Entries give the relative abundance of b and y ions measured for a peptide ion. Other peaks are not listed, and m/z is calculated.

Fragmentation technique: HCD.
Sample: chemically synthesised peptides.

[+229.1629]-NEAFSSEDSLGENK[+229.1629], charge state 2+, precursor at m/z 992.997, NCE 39
344.21(59) = b1;
376.28(52) = y1;
473.26(100) = b2;
490.32(57) = y2;
544.29(91) = b3;
619.36(17) = y3;
676.38(51) = y4;
691.36(48) = b4;
778.39(25) = b5;
789.47(16) = y5;
865.43(11) = b6;
876.50(58) = y6;
991.53(12) = y7;
994.47(10) = b7;
1109.49(36) = b8;
1120.57(8) = y8;
1196.53(13) = b9;
1207.60(8) = y9;
1294.63(11) = y10;
1309.61(5) = b10;
1366.63(4) = b11;
1441.70(5) = y11;
1495.68(3) = b12

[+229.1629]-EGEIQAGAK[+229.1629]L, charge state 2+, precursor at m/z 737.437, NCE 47
359.21(33) = b1;
416.23(27) = b2;
489.36(14) = y2;
545.28(100) = b3;
560.40(7) = y3;
617.42(13) = y4;
658.36(30) = b4;
688.46(14) = y5;
786.42(32) = b5;
816.51(6) = y6;
857.46(9) = b6;
914.48(15) = b7

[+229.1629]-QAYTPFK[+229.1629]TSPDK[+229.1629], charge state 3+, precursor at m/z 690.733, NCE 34
358.23(65) = b1;
376.28(100) = y1;
429.27(41) = b2;
491.30(5) = y2;
567.35(16) = y6(2+);
588.36(59) = y3;
592.33(36) = b3;
640.88(4) = y7(2+);
647.88(48) = b7(2+);
675.39(40) = y4;
689.41(97) = y8(2+);
693.38(49) = b4;
698.41(36) = b8(2+);
739.93(34) = y9(2+);
741.92(39) = b9(2+);
776.44(35) = y5;
821.47(26) = y10(2+);
847.96(44) = b11(2+);
856.98(54) = y11(2+);
937.50(6) = b6;
1133.69(3) = y6;
1377.81(5) = y8